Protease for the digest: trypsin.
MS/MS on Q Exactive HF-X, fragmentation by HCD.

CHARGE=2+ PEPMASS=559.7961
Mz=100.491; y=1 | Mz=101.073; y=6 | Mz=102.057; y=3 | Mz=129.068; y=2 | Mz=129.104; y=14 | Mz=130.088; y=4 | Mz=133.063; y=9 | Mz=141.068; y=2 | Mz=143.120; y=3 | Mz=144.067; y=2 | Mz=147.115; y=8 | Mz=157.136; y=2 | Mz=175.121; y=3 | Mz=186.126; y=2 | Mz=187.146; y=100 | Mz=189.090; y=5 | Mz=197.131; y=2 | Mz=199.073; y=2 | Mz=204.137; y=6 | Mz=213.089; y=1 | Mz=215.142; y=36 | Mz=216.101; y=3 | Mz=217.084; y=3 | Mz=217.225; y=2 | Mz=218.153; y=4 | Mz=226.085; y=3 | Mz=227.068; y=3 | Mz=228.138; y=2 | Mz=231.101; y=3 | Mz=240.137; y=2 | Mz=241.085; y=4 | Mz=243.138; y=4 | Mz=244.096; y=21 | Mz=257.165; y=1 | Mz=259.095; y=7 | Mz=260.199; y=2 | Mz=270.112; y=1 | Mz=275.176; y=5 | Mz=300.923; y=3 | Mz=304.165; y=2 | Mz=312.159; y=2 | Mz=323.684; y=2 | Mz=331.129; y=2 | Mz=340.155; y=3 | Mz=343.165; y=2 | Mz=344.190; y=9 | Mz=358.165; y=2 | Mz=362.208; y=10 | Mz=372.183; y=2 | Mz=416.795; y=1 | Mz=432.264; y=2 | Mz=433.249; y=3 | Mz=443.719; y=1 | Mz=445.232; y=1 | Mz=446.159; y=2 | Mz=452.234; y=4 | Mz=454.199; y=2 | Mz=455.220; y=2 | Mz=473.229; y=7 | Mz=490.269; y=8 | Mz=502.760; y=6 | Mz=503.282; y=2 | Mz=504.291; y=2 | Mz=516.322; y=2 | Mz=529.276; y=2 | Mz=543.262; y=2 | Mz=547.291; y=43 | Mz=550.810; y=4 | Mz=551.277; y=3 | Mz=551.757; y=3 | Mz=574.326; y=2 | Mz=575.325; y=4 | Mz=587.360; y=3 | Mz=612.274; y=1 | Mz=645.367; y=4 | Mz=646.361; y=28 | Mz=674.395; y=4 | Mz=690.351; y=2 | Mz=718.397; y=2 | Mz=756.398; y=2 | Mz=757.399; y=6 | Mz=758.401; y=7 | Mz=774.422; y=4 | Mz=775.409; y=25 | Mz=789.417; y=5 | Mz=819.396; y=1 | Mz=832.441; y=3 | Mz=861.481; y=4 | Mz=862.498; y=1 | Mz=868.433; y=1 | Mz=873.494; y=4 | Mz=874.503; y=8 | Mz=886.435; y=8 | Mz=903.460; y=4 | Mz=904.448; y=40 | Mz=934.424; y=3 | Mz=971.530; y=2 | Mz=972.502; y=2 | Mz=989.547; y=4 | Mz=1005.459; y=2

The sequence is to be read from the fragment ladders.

The uncharged mass of the precursor at m/z 559.7961 (2+) is 1117.578 Da.

y series, C-terminal end first, starting from the mass of water plus a proton (19.018):
y1 147.115: +128.097 = K
y2 204.137: +57.022 = G
y3 275.176: +71.039 = A
y4 362.208: +87.032 = S
y5 433.249: +71.041 = A
y6 490.269: +57.020 = G
y7 547.291: +57.022 = G
y8 646.361: +99.070 = V
y9 775.409: +129.048 = E
y10 904.448: +129.039 = E
What remains between the final y ion and the whole peptide (MH+)? 214.14 = perhaps L/I + T (order unknown)

We read the b series from the N-terminus, starting from a proton (1.007):
b2 215.142: +214.135 = perhaps L/I + T (order unknown)
b3 344.190: +129.048 = E
b4 473.229: +129.039 = E

Partial sequence: [214.135 Da]EEVGGASAGK.

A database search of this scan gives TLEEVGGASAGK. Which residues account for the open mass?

TL weighs 214.132, for the gap of 214.135.
Its calculated mass is 1117.562 Da, and the precursor gives 1117.578.

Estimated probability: 0.99
Fragment matches:
187.146: a2
547.291: y7
904.448: y10
215.142: b2
646.361: y8
775.409: y9
129.104: y1-H2O
362.208: y4
344.190: b3
147.115: y1
886.435: y10-H2O
490.269: y6
259.095: int. EE
473.229: b4
204.137: y2
757.399: y9-H2O
101.073: int. GA-CO
275.176: y3
243.138: int. LE
130.088: y1-NH3
241.085: int. EE-H2O
231.101: int. EE-CO
102.057: imm. E
433.249: y5
216.101: int. GAS
551.277: p-NH3²⁺
340.155: int. EEV-H2O
323.684: y8²⁺
343.165: int. EVGG
372.183: int. LEE
455.220: b4-H2O
358.165: int. EEV
529.276: y7-H2O
197.131: b2-H2O
129.068: int. GA
186.126: y2-H2O
443.719: y10-H2O²⁺
445.232: a4
257.165: y3-H2O
Looks chimeric with: ASENMAAQVAK/2 at m/z 560.28, with y2 218.153, y5 516.322, y6 587.360, y7 718.397, y8 832.441